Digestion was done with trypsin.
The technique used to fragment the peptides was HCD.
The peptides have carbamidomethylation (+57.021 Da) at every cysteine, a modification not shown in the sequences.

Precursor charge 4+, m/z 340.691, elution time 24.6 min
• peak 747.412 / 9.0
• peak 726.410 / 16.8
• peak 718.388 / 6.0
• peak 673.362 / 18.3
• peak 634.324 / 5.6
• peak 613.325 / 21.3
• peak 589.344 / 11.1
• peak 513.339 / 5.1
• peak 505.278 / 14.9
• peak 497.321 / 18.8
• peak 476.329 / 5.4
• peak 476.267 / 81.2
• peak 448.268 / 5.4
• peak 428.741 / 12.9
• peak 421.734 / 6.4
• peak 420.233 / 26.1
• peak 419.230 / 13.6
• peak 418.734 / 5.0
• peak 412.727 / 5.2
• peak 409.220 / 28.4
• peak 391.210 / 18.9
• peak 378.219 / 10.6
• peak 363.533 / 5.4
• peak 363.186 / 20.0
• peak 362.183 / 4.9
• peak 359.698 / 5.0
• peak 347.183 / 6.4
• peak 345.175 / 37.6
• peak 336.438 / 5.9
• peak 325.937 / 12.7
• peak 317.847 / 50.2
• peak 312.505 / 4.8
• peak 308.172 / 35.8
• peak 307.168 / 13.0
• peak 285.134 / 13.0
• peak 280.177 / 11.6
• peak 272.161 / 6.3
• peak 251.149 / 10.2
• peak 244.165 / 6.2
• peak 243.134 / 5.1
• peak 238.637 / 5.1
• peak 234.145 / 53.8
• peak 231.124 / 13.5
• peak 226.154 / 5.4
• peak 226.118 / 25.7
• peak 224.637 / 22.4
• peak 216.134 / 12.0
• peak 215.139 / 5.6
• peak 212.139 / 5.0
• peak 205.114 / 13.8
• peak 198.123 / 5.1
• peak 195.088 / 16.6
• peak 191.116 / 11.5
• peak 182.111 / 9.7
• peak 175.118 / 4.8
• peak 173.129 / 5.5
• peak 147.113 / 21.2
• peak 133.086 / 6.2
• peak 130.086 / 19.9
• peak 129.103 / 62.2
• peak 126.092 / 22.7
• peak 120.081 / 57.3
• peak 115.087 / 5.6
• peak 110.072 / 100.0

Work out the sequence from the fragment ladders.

The precursor ion at m/z 340.691 carries charge 4+, so its neutral mass is 1358.735 Da.

Beginning at water plus a proton (19.018), read the y ions from the C-terminus:
y1 147.113: +128.095 = K
y2 234.145: +87.032 = S
y3 363.186: +129.041 = E
y4 476.267: +113.081 = L/I
y5 613.325: +137.058 = H
y6 726.410: +113.085 = L/I
End of the y ladder to MH+: 633.33 = a gap (residues unknown)

Series: b; read from: N-terminus; start: a proton (1.007):
b(n) 272.161: +271.154 = a gap (residues unknown)
b(n) 409.220: +137.059 = H
b(n) 634.324: +225.104 = a gap, perhaps P + Q
b(n) 747.412: +113.088 = L/I

Partial sequence: [271.154]H[225.104]LHLESK. Leu and Ile weigh the same, so both are written L.

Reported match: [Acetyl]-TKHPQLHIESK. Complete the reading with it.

[Acetyl]-TK weighs 271.153, for the gap of 271.154.
PQ weighs 225.111, for the gap of 225.104.
The peptide's calculated mass is 1358.731 Da.

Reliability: very high
Peak labels: 147.113 = y1; 234.145 = y2; 363.186 = y3; 476.267 = y4; 238.637 = y4++; 613.325 = y5; 307.168 = y5++; 726.410 = y6; 317.847 = y8+++; 363.533 = y9+++; 272.161 = b2; 409.220 = b3; 205.114 = b3++; 634.324 = b5; 747.412 = b6; 129.103 = y1-H2O; 130.086 = y1-NH3; 216.134 = y2-H2O; 345.175 = y3-H2O; 418.734 = y7-H2O++; 419.230 = y7-NH3++; 391.210 = b3-H2O; 244.165 = a2; 336.438 = p-NH3++++; 198.123 = internal PQ-CO; 215.139 = internal IE-CO; 226.118 = internal PQ; 243.134 = internal IE; 251.149 = internal LH; 589.344 = internal PQLHI; 718.388 = internal PQLHIE; 110.072 = imm(H)